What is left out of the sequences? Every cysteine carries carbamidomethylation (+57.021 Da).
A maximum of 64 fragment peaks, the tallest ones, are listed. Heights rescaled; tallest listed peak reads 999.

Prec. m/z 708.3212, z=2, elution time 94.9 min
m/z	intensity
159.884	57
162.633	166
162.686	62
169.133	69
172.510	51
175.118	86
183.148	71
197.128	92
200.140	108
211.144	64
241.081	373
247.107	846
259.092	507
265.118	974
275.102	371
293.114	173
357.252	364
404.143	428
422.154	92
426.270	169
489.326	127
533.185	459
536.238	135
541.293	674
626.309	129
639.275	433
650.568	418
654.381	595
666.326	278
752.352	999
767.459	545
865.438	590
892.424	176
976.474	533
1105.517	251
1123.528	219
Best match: EYEEILDS(ph)PIK
Conf.: 0.99
Modified residues: phosphorylation on S8
Intensity explained: 76%
Bond coverage: 6 of 10
Stretches of unproven order: E1-Y2, D7-S8, P9-K11
Ion assignments: 752.352 y(6) | 265.118 a(2) | 541.293 y(5)-H3PO4 | 654.381 y(6)-H3PO4 | 865.438 y(7) | 767.459 y(7)-H3PO4 | 976.474 y(8)-H2O | 259.092 int(EE) | 533.185 b(4)-H2O | 639.275 y(5) | 404.143 b(3)-H2O | 241.081 int(EE-H2O) | 275.102 b(2)-H2O | 357.252 y(3) | 1105.517 y(9)-H2O | 1123.528 y(9) | 293.114 b(2) | 426.270 y(4)-H3PO4 | 422.154 b(3) | 183.148 int(PI-CO) | 211.144 int(PI)

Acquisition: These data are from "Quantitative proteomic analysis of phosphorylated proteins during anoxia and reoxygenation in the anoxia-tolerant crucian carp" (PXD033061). Sample from Carassius carassius. The sample: material: brain; extract: phosphopeptides (TiO2 enrichment). Digested with trypsin. Acquisition was done on Q Exactive.